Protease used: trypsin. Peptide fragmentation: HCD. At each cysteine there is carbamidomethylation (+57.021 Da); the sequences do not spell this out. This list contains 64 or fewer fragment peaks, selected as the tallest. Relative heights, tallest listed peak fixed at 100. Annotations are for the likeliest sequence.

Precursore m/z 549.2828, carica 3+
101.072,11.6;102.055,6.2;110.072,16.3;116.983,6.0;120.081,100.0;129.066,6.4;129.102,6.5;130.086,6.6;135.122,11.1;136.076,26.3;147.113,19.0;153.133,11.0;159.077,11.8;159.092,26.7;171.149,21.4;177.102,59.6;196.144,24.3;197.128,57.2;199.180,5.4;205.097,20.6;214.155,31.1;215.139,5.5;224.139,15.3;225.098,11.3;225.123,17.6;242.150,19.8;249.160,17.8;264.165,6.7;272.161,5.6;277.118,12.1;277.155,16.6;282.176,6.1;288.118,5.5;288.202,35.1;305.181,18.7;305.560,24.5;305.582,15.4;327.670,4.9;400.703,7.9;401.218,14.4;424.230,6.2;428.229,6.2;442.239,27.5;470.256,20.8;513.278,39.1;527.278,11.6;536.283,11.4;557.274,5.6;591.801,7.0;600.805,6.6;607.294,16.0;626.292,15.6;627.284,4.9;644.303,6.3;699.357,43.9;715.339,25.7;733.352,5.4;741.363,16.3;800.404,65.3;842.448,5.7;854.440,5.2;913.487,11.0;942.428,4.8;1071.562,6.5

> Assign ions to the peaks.
147.113 [y(1)] | 305.181 [y(3)] | 442.239 [y(4)] | 513.278 [y(5)] | 699.357 [y(6)] | 800.404 [y(7)] | 400.703 [y(7)^2] | 913.487 [y(8)] | 1071.562 [y(10)] | 536.283 [y(10)^2] | 600.805 [y(11)^2] | 242.150 [b(2)] | 733.352 [b(7)] | 129.102 [y(1)-H2O] | 130.086 [y(1)-NH3] | 424.230 [y(4)-H2O] | 527.278 [y(10)-H2O^2] | 591.801 [y(11)-H2O^2] | 224.139 [b(2)-H2O] | 225.123 [b(2)-NH3] | 428.229 [b(4)-H2O] | 557.274 [b(5)-H2O] | 644.303 [b(6)-H2O] | 715.339 [b(7)-H2O] | 741.363 [b(14)-H2O^2] | 101.072 [a(1)] | 214.155 [a(2)] | 159.077 [SA internal] | 177.102 [GF-CO internal] | 197.128 [LT-H2O internal] | 205.097 [GF internal] | 215.139 [LT internal] | 225.098 [HS internal] | 272.161 [SAL internal] | 277.118 [FE internal] | 288.118 [ESA internal] | 401.218 [LTW internal] | 102.055 [immonium E] | 110.072 [immonium H] | 120.081 [immonium F] | 159.092 [immonium W]

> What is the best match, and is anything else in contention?
QLGFESALTWAHSAK
P(correct): 99%

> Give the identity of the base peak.
The ion immonium F accounts for m/z 120.081: the immonium ion of phenylalanine.

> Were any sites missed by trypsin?
It has none.

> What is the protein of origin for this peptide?
Lysyl oxidase homolog 4 (Loxl4, Q924C6), residues 74 to 88.

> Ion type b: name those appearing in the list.
b2 and b7.